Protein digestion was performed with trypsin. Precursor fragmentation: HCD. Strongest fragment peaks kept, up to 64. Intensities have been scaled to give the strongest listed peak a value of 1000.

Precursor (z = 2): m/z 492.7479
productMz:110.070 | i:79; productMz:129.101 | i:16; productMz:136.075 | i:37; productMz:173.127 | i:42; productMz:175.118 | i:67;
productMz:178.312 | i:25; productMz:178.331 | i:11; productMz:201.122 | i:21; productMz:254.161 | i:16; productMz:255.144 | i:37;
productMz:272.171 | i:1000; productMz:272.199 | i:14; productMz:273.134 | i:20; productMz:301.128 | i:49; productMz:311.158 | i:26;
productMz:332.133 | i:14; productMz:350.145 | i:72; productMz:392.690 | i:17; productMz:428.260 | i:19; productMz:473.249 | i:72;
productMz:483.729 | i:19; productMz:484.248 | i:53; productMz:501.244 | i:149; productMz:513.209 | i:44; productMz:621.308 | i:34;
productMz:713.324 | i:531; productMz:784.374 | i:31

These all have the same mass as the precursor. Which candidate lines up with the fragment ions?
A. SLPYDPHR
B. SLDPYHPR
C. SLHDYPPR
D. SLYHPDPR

D.

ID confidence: 98%
Annotated peaks: 175.118 y1; 272.171 y2; 484.248 y4; 621.308 y5; 311.158 y5++; 784.374 y6; 392.690 y6++; 201.122 b2; 501.244 b4; 713.324 b6; 254.161 y2-H2O; 255.144 y2-NH3; 173.127 a2; 473.249 a4; 273.134 int(YH-CO); 301.128 int(YH); 350.145 int(HPD); 513.209 int(YHPD); 110.070 imm. H; 136.075 imm. Y